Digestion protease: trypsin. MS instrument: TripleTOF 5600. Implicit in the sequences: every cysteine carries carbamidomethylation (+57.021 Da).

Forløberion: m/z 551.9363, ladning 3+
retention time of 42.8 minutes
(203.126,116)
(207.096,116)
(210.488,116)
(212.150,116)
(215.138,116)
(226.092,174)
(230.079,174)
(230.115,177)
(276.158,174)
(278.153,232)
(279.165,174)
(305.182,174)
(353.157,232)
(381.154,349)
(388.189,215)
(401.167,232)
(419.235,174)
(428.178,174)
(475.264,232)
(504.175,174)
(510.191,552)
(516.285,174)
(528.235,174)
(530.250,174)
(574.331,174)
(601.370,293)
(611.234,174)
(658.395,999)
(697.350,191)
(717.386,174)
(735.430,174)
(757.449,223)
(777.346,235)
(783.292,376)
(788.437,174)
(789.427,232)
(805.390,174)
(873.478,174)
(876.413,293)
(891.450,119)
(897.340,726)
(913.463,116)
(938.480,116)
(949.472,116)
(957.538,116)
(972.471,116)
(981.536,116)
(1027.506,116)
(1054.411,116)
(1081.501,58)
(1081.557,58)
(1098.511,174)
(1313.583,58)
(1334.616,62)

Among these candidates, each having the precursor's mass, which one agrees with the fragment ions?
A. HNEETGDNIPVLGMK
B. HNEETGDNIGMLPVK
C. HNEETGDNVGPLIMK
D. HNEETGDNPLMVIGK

Choice C, HNEETGDNVGPLIMK.

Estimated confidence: secure
Assigned peaks:
278.153  y2
353.157  a3
381.154  b3
510.191  b4
601.370  y5
611.234  b5
658.395  y6
757.449  y7
783.292  b7
897.340  b8